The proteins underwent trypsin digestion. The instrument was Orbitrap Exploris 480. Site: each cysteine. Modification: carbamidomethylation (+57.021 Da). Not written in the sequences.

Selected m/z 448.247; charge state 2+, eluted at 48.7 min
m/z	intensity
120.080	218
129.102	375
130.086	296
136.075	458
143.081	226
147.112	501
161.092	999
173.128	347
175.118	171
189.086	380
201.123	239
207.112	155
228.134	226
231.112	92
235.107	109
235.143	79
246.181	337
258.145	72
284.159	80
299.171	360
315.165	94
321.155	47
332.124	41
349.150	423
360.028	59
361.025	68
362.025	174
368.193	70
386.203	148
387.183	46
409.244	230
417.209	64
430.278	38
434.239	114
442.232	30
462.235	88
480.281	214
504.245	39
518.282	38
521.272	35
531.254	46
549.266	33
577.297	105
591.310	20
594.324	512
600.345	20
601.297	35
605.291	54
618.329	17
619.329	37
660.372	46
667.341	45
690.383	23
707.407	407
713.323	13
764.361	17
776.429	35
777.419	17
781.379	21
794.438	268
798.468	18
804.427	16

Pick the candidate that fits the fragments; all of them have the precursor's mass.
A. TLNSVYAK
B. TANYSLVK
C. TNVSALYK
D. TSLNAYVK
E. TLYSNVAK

(D)
Matched b and y ion counts: 4 for A, 3 for B, 3 for C, 8 for D and 2 for E.

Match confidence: firm
Peaks accounted for:
129.102  y1-H2O+
130.086  y1-NH3+
136.075  immonium Y
147.112  y1+
161.092  a2+
173.128  internal SL-CO
189.086  b2+
201.123  internal SL
207.112  internal AY-CO
228.134  internal LN
235.107  internal AY
246.181  y2+
284.159  b3-H2O+
299.171  internal LNA
315.165  internal SLN
349.150  internal NAY
386.203  internal SLNA
409.244  y3+
462.235  internal LNAY
480.281  y4+
577.297  y5-NH3+
594.324  y5+
690.383  y6-NH3+
707.407  y6+
776.429  y7-H2O+
777.419  y7-NH3+
794.438  y7+